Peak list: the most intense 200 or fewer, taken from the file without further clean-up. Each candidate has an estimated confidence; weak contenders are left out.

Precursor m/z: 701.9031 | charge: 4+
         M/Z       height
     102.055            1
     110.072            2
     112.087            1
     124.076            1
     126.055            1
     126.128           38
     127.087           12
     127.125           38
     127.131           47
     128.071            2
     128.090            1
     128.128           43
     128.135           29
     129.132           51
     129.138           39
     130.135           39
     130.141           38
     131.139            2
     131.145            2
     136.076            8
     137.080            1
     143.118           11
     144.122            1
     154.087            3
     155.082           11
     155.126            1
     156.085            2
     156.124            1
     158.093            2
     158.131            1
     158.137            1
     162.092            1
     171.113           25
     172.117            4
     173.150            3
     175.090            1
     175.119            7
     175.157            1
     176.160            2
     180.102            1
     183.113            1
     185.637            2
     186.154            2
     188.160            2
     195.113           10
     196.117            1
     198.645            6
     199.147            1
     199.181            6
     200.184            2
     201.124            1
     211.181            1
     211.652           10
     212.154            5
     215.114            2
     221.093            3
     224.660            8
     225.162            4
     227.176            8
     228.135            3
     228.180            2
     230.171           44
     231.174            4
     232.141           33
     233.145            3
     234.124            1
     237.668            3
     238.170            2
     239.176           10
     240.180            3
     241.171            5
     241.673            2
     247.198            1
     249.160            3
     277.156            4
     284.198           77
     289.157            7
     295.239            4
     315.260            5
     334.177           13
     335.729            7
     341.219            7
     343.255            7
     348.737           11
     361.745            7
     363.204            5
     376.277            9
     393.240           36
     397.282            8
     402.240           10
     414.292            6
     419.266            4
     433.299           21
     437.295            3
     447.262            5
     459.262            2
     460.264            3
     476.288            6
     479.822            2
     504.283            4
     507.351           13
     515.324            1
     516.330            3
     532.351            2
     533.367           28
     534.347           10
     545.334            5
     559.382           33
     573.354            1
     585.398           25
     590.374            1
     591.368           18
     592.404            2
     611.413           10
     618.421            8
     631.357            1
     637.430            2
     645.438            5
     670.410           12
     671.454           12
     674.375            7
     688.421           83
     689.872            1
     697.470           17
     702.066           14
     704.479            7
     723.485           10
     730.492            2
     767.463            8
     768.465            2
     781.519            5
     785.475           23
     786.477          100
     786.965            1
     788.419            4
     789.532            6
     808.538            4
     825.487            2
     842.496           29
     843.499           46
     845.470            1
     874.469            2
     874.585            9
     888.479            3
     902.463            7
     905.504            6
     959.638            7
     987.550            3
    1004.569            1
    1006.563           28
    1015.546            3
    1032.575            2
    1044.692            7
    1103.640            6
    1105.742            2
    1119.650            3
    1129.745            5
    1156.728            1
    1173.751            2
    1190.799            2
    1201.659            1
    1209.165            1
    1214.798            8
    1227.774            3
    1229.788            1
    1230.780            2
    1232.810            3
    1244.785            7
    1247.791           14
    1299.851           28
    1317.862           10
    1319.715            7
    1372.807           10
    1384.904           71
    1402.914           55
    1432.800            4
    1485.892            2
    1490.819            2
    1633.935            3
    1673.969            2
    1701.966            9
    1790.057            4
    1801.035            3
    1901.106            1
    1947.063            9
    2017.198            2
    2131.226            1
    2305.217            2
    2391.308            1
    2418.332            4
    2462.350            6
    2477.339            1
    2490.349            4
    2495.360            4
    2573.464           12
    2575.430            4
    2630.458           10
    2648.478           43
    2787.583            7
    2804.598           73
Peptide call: (+229.16)-LAMENNIK(+229.16)LSEVVGSGK(+229.16)DGR (90%)
Modifications: a TMT 6/10/11-plex tag on the N-terminus, a TMT 6/10/11-plex tag on K8 and a TMT 6/10/11-plex tag on K17; Molecular formula: C112[13C]12H213N30[15N]3O37S; Share of listed intensity explained: 32%; Bond coverage: 15 of 19; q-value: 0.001; Source protein: Lipoamide acyltransferase component of branched-chain alpha-keto acid dehydrogenase complex, mitochondrial (DBT, P11182); Location: 180-199; Species: Homo sapiens; Observed mass: 2803.583 Da; Stretches of unproven order: G14-D18
Matched peaks: [(102.055, "immonium E"), (112.087, "immonium R-NH3"), (126.128, "reporter ion"), (127.125, "reporter ion"), (127.131, "reporter ion"), (128.128, "reporter ion"), (128.135, "reporter ion"), (129.132, "reporter ion"), (129.138, "reporter ion"), (130.135, "reporter ion"), (130.141, "reporter ion"), (131.139, "reporter ion"), (131.145, "reporter ion"), (158.093, "y1-NH3"), (175.119, "y1"), (215.114, "y2-NH3"), (230.171, "tag ion"), (231.174, "tag ion isotope"), (232.141, "y2"), (233.145, "y2 isotope"), (315.260, "a1"), (343.255, "b1"), (414.292, "b2"), (545.334, "b3"), (674.375, "b4"), (786.965, "b10++"), (788.419, "b5"), (874.469, "a6"), (888.479, "y7-NH3"), (902.463, "b6"), (905.504, "y7"), (987.550, "y8-NH3"), (1004.569, "y8"), (1015.546, "b7"), (1103.640, "y9"), (1319.715, "y11"), (1372.807, "b8"), (1432.800, "y12"), (1485.892, "b9"), (1673.969, "a11"), (1701.966, "b11"), (1790.057, "y13"), (1801.035, "b12"), (2017.198, "y15"), (2131.226, "y16"), (2391.308, "y18"), (2462.350, "y19"), (2573.464, "b18"), (2804.598, "parent")]

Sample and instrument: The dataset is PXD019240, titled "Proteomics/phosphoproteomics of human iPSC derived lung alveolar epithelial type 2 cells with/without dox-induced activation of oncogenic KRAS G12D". Sample origin: Homo sapiens. Sample conditions: strain: iPSC line with NKX2-1 GFP and SFTPC tdTomato reporters; material: iPSC-derived alveolar epithelial type 2 cells; genotype: doxycycline-inducible KRAS G12D in AAVS1; extract: whole proteome; tmt mix: doxycycline vs vehicle. Protease for the digest: trypsin. Acquired on Q Exactive HF-X. Peaks come from MaxQuant's processed lists, in which most multiply charged fragments are given as 1+.